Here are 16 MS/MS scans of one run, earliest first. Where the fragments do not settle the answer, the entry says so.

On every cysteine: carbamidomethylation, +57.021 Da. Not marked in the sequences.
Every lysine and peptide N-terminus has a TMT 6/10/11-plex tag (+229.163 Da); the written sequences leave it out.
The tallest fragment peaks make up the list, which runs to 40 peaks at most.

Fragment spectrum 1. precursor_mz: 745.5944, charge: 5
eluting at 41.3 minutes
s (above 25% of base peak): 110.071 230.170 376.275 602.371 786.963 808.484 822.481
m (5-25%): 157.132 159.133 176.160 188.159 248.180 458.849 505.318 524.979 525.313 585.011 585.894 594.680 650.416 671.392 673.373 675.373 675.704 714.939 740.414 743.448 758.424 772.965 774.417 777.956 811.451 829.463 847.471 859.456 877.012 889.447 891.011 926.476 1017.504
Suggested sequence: KKPEEEGSAHQDTAEKNASS(+79.97)PEK picked at isotope +1 (very likely)
Modified residues: phosphorylation on S20 | Calculated monoisotopic mass: 3721.9538 Da | Matched intensity: 68% | Order not shown by the fragments: K1-E4, Q11-D12, T13-S20
What each peak is: y1 = 376.275, y2 = 505.318, y3 = 602.371, b4++ = 585.894, b5++ = 650.416, b6++ = 714.939, b7++ = 743.448, b8++ = 786.963, b8+++ = 524.979, b9++ = 822.481, b10++ = 891.011, b12+++ = 675.373, y4-H3PO4 = 671.392, y5-H3PO4 = 758.424, y6-H3PO4 = 829.463, b8-H2O++ = 777.956, H immonium = 110.071, intact tag = 230.170, b8+++ M+1 = 525.313, b12+++ M+1 = 675.704

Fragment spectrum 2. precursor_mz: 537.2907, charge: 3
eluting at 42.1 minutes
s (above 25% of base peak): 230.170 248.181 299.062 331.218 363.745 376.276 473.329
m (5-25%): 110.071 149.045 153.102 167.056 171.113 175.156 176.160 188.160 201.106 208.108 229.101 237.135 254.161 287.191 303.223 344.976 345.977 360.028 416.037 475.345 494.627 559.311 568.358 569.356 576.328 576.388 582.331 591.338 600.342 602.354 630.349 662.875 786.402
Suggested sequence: TPMASS(+79.97)PRPK (very likely); else TPMAS(+79.97)SPRPK (long shot)
Modified residues: phosphorylation on S6 | Calculated monoisotopic mass: 1608.8465 Da | Matched intensity: 47% | Cleavage: one end was not made by the enzyme | Order not shown by the fragments: P2-M3, S5-S6, P7-R8
What each peak is under the best match: y1 = 376.276, y2 = 473.329, y4++ = 363.745, b1 = 331.218, b3 = 559.311, b4 = 630.349, y9-H3PO4++ = 591.338, b6-H3PO4 = 786.402, a1 = 303.223, a4 = 602.354, intact tag = 230.170

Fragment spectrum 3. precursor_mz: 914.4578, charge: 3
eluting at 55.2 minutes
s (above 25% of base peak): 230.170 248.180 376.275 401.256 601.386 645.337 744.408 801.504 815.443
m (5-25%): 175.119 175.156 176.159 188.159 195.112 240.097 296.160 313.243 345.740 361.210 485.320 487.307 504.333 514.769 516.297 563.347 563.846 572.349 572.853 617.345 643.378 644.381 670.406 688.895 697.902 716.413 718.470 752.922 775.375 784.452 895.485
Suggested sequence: MKT(+79.97)PVQYSQQQNS(+79.97)PQK picked at isotope +2 (very likely)
Modified residues: phosphorylation on T3 and phosphorylation on S13 | Calculated monoisotopic mass: 2738.3473 Da | Matched intensity: 53% | Order not shown by the fragments: T3-S13
What each peak is: y1 = 376.275, y2 = 504.333, y3 = 601.386, b1 = 361.210, b2 = 718.470, y2-NH3 = 487.307, y4-H3PO4 = 670.406, y5-H3PO4 = 784.452, b3-H3PO4 = 801.504, b3-H3PO4++ = 401.256, b6-H3PO4++ = 563.347, intact tag = 230.170, b6-H3PO4++ M+1 = 563.846

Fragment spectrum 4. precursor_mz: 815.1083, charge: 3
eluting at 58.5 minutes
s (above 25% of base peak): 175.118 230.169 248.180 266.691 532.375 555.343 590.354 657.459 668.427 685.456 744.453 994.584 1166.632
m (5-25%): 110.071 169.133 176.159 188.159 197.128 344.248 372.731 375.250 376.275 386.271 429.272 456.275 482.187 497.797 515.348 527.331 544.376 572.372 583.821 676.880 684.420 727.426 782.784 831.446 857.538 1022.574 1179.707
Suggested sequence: RSVLPPDGN(+0.98)GS(+79.97)PVLPDKR (very likely)
Modified residues: deamidation on N9 and phosphorylation on S11 | Calculated monoisotopic mass: 2442.3038 Da | Matched intensity: 76% | Order not shown by the fragments: S2-V3, P5-D7, G8-N9, G10-S11, P12-V13, P15-D16
What each peak is: y1 = 175.118, y2 = 532.375, y2++ = 266.691, y4 = 744.453, y4++ = 372.731, y5 = 857.538, y5++ = 429.272, y7++ = 527.331, b1 = 386.271, b3 = 572.372, b4 = 685.456, b7 = 994.584, b7++ = 497.797, b9 = 1166.632, b9++ = 583.821, y2-NH3 = 515.348, y4-NH3 = 727.426, y9-H3PO4 = 1179.707, y9-H3PO4++ = 590.354, b2-NH3 = 456.275, b3-NH3 = 555.343, b4-NH3 = 668.427, a3 = 544.376, a4 = 657.459, internal-PV-CO = 169.133, internal-PV = 197.128, internal-PPDGN(+0.98) = 482.187, intact tag = 230.169

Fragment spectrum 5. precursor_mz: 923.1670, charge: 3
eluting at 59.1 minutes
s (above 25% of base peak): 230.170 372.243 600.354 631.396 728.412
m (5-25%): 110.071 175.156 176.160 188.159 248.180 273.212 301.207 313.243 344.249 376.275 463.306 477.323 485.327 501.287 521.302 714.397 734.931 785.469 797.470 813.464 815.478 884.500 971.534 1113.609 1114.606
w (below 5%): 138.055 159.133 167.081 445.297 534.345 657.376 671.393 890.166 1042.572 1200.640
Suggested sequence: AALDGGVASAASPESKPS(+79.97)PGTK picked at isotope +2 (toss-up); else AALDGGVASAASPES(+79.97)KPSPGTK picked at isotope +2 (toss-up); else AALDGGVASAAS(+79.97)PESKPSPGTK picked at isotope +2 (long shot)
What each peak is under the best match: y1 = 376.275, y2 = 477.323, y3 = 534.345, y4 = 631.396, b1 = 301.207, b2 = 372.243, b3 = 485.327, b4 = 600.354, b5 = 657.376, b6 = 714.397, b7 = 813.464, b8 = 884.500, b9 = 971.534, b10 = 1042.572, b11 = 1113.609, b12 = 1200.640, y6-H3PO4 = 797.470, a1 = 273.212, a2 = 344.249, a7 = 785.469, internal-SK = 445.297, internal-PESK = 671.393, intact tag = 230.170, b11 M+1 = 1114.606

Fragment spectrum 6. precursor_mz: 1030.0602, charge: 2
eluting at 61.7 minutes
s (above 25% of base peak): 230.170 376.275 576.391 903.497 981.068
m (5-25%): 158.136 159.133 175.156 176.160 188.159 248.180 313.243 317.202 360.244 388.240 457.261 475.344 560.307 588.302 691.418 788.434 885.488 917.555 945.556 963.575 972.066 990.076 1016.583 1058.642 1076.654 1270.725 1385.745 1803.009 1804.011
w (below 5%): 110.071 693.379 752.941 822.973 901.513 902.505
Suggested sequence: SAS(+79.97)MKLPDNTVK picked at isotope +1 (toss-up); else SASMKLPDN(+0.98)T(+79.97)VK (toss-up)
What each peak is under the best match: y1 = 376.275, y2 = 475.344, y3 = 576.391, y6 = 902.505, b1 = 317.202, b2 = 388.240, y5-NH3 = 788.434, y6-NH3 = 885.488, b3-H3PO4 = 457.261, b4-H3PO4 = 588.302, b5-H3PO4 = 945.556, b6-H3PO4 = 1058.642, b8-H3PO4 = 1270.725, a2 = 360.244, intact tag = 230.170

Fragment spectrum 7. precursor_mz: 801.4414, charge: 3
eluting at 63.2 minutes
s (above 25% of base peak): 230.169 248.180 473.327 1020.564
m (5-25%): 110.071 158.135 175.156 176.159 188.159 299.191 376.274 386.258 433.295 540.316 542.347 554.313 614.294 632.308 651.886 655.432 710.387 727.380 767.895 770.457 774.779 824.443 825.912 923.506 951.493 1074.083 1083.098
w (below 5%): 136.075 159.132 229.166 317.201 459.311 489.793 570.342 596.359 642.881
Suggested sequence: SGEELVT(+79.97)KPVGGNYGK (toss-up); else S(+79.97)GEELVTKPVGGNYGK (long shot)
What each peak is under the best match: y1 = 376.274, y2 = 433.295, y3 = 596.359, y6 = 824.443, y7 = 923.506, y8 = 1020.564, b1 = 317.201, b4 = 632.308, b4-H2O = 614.294, b5-H2O = 727.380, b8-H3PO4++ = 642.881, Y immonium = 136.075, intact tag = 230.169

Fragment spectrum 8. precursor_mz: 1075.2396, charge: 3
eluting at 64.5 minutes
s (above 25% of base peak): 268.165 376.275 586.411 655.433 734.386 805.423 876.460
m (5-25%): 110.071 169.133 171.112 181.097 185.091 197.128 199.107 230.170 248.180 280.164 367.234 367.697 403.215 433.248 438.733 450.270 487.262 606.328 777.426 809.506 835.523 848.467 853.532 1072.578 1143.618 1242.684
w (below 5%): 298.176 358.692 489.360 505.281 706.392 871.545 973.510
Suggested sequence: TSSTQAAPVAVTTPTVSSGQATPTS(+79.97)PIK (toss-up); else TSSTQAAPVAVTTPTVSSGQAT(+79.97)PTSPIK (long shot); else TSSTQAAPVAVTT(+79.97)PTVSSGQATPTSPIK (long shot)
What each peak is under the best match: y1 = 376.275, y2 = 489.360, y3 = 586.411, b3 = 505.281, b4 = 606.328, b5 = 734.386, b6 = 805.423, b7 = 876.460, b8 = 973.510, b9 = 1072.578, b10 = 1143.618, b11 = 1242.684, y4-H3PO4 = 655.433, y6-H3PO4 = 853.532, a5 = 706.392, a6 = 777.426, a7 = 848.467, internal-PV-CO = 169.133, internal-VA = 171.112, internal-TP-H2O = 181.097, internal-PV = 197.128, internal-TP = 199.107, internal-APV = 268.165, internal-PTV-H2O = 280.164, internal-PTV = 298.176, internal-PVAV = 367.234, intact tag = 230.170

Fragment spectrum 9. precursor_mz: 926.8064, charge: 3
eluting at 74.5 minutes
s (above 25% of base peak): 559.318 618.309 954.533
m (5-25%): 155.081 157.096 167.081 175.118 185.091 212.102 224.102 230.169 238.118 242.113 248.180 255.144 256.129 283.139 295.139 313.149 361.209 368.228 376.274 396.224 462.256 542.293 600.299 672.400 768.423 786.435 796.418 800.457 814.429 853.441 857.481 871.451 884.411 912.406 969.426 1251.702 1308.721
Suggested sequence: MT(+79.97)SSPVGP(+15.99)GTASAGPSLPGGALPTSVR picked at isotope +1 (very likely)
Modified residues: phosphorylation on T2 and oxidation on P8 | Calculated monoisotopic mass: 2776.3670 Da | Matched intensity: 77% | Order not shown by the fragments: T2-V6, P8-A13, P15-L17, G20-A21, P23-V26
What each peak is: y1 = 175.118, y5 = 559.318, y6 = 672.400, y8 = 800.457, y9 = 857.481, y10 = 954.533, y13 = 1251.702, y14 = 1308.721, b1 = 361.209, b6 = 912.406, b7 = 969.426, y5-NH3 = 542.293, b4-H3PO4 = 618.309, b6-H3PO4 = 814.429, b7-H3PO4 = 871.451, a6 = 884.411, internal-GP = 155.081, internal-VG = 157.096, internal-SP-H2O = 167.081, internal-SP = 185.091, internal-PGG = 212.102, internal-GPS-H2O = 224.102, internal-GPS = 242.113, internal-PGGA = 283.139, internal-SAGP = 313.149, internal-PGGAL = 396.224, intact tag = 230.169

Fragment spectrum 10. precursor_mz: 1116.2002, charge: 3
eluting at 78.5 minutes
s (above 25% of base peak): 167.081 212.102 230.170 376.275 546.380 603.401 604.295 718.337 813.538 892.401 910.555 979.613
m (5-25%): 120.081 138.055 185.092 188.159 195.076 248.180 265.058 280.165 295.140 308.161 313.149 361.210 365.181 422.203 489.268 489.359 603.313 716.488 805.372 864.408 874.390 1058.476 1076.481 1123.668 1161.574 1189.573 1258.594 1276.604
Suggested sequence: MQN(+0.98)NS(+79.97)SPSISPNTSFTSDGSPSPLGGIK (toss-up); else MQNN(+0.98)S(+79.97)SPSISPNTSFTSDGSPSPLGGIK (toss-up)
What each peak is under the best match: y1 = 376.275, y2 = 489.359, y3 = 546.380, y4 = 603.401, y5 = 716.488, y6 = 813.538, b1 = 361.210, b2 = 489.268, b3 = 604.295, b4 = 718.337, y8-H2O = 979.613, y10-H2O = 1123.668, b6-H3PO4 = 874.390, b8-H3PO4 = 1058.476, b10-H3PO4 = 1258.594, internal-SP-H2O = 167.081, internal-SP = 185.092, internal-PN = 212.102, internal-PNT-H2O = 295.140, internal-PNT = 313.149, F immonium = 120.081, intact tag = 230.170

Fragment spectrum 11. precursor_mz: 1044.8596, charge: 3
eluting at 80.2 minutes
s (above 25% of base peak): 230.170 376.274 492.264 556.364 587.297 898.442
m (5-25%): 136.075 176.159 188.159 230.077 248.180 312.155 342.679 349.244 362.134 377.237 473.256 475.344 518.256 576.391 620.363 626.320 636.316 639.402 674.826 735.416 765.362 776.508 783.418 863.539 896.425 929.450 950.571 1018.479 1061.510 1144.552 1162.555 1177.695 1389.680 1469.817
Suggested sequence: FDGSENRPFS(+79.97)PSPLNNISSTVTVK picked at isotope +1 (toss-up); else FDGSENRPFSPS(+79.97)PLN(+0.98)NISSTVTVK (long shot)
What each peak is under the best match: y1 = 376.274, y2 = 475.344, y3 = 576.391, y5 = 776.508, y6 = 863.539, y7 = 950.571, y9 = 1177.695, b1 = 377.237, b2 = 492.264, b4 = 636.316, b5 = 765.362, b7++ = 518.256, b7-NH3 = 1018.479, b10-H3PO4++ = 674.826, a1 = 349.244, intact tag = 230.170

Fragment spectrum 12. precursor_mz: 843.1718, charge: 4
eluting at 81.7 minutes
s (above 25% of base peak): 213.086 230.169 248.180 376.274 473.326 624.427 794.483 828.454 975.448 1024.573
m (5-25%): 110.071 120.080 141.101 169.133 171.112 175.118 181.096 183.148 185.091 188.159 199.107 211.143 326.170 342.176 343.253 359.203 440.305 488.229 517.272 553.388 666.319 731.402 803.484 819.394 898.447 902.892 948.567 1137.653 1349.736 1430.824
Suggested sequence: RRSQFFEQ(+0.98)GS(+79.97)SDSVVPDLPVPTISAPSR (long shot); else RRSQ(+0.98)FFEQGS(+79.97)SDSVVPDLPVPTISAPSR (long shot); else RRSQFFEQGSSDS(+79.97)VVPDLPVPTISAPSR picked at isotope +1 (long shot); else RRSQFFEQGSS(+79.97)DSVVPDLPVPTISAPSR picked at isotope +1 (long shot)
What each peak is under the best match: y1 = 175.118, y3 = 359.203, y5 = 517.272, y7 = 731.402, y8 = 828.454, y10 = 1024.573, y11 = 1137.653, y13 = 1349.736, y3-NH3 = 342.176, b12-H3PO4++ = 819.394, b13-H2O++ = 902.892, internal-PDL = 326.170, F immonium = 120.080, intact tag = 230.169

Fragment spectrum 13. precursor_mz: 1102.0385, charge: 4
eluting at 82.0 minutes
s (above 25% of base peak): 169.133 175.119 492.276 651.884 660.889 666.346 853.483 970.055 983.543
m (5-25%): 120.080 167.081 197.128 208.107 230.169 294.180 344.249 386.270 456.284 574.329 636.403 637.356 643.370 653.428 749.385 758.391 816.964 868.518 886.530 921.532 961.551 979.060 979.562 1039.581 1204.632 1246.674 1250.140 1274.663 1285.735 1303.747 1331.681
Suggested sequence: RGPLSQN(+0.98)GS(+79.97)FGPS(+79.97)PVSGGECSPPLTVEPPVRPLSATLNR (long shot); else RGPLSQNGSFGPSPVSGGECS(+79.97)PPLTVEPPVRPLS(+79.97)ATLNR picked at isotope +1 (long shot); else RGPLSQNGSFGPS(+79.97)PVSGGECSPPLTVEPPVRPLS(+79.97)ATLNR picked at isotope +1 (long shot)
What each peak is under the best match: y1 = 175.119, y5 = 574.329, y12++ = 660.889, y18++ = 979.060, b1 = 386.270, b4 = 653.428, b6 = 868.518, b7 = 983.543, b7++ = 492.276, y8-H2O = 853.483, y12-NH3 = 1303.747, y12-H2O++ = 651.884, y17-H2O++ = 921.532, y18-H2O++ = 970.055, b4-NH3 = 636.403, internal-PV-CO = 169.133, internal-PV = 197.128, internal-PPV = 294.180, internal-PPLTVE = 637.356, F immonium = 120.080, intact tag = 230.169, y18++ M+1 = 979.562

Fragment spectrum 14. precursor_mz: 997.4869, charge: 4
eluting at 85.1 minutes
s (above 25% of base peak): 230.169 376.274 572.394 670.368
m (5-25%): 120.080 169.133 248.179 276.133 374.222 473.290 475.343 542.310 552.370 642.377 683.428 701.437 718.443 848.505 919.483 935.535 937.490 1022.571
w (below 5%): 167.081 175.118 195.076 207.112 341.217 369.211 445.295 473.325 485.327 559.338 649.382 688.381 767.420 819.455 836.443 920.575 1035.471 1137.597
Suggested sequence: GSVS(+79.97)QPST(+79.97)PS(+79.97)PPKPTGIFQTSANSSFEPVK (long shot); else GSVSQPS(+79.97)T(+79.97)PS(+79.97)PPKPTGIFQTSANSSFEPVK (long shot); else GSVS(+79.97)QPST(+79.97)PSPPKPTGIFQTS(+79.97)ANSSFEPVK (long shot)
What each peak is under the best match: y1 = 376.274, y2 = 475.343, y3 = 572.394, y4 = 701.437, y5 = 848.505, y6 = 935.535, y7 = 1022.571, b2 = 374.222, b3 = 473.290, y4-H2O = 683.428, b4-H3PO4 = 542.310, b5-H3PO4 = 670.368, b6-H3PO4 = 767.420, b8-H3PO4 = 1035.471, a3 = 445.295, internal-FQ = 276.133, internal-PTGI = 369.211, internal-PPK = 552.370, F immonium = 120.080, intact tag = 230.169

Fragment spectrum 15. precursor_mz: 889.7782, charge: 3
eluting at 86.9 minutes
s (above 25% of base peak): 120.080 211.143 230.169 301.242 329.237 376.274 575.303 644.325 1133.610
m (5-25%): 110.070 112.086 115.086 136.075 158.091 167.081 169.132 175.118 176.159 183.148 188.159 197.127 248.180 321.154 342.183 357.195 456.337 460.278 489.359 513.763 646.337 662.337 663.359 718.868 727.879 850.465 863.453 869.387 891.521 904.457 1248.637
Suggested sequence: VMDS(+79.97)PERPVVN(+0.98)ANVSVPLMFR (very likely)
Modified residues: phosphorylation on S4 and deamidation on N11 | Calculated monoisotopic mass: 2666.3164 Da | Matched intensity: 68% | Order not shown by the fragments: S4-E6, R7-V10, A12-V16, P17-F20
What each peak is: y1 = 175.118, y5 = 663.359, y10 = 1133.610, y11 = 1248.637, y15++ = 850.465, b1 = 329.237, b2 = 460.278, b3 = 575.303, y1-NH3 = 158.091, y5-NH3 = 646.337, b4-H3PO4 = 644.325, b7-H3PO4++ = 513.763, b11-H3PO4++ = 718.868, b15-H3PO4++ = 904.457, a1 = 301.242, internal-PV-CO = 169.132, internal-PL-CO = 183.148, internal-PV = 197.127, internal-PL = 211.143, internal-PLM = 342.183, R-NH3 immonium = 112.086, F immonium = 120.080, intact tag = 230.169

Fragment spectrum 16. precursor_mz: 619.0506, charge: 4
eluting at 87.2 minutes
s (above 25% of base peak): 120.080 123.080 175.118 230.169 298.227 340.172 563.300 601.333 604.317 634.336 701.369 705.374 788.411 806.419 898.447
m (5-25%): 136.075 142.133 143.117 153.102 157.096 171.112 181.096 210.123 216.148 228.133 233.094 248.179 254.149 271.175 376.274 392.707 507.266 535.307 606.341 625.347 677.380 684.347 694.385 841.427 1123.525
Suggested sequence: FGQ(+0.98)AAT(+79.97)MEGIGAIGGTPPAFNR (likely)
What each peak is: y1 = 175.118, y4 = 507.266, y5 = 604.317, y6 = 701.369, b3 = 563.300, b4 = 634.336, b5 = 705.374, y6-NH3 = 684.347, y7-H2O++ = 392.707, y8-H2O = 841.427, y9-H2O = 898.447, b6-H3PO4 = 788.411, a3 = 535.307, a4 = 606.341, a5 = 677.380, internal-GI-CO = 143.117, internal-GI = 171.112, internal-GIG = 228.133, F immonium = 120.080, intact tag = 230.169

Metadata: Source species: Homo sapiens. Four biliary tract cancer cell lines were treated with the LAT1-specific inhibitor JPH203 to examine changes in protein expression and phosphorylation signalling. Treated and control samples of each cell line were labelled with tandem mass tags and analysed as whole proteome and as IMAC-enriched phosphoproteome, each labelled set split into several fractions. The proteins were cleaved with trypsin. Instrument = Q Exactive.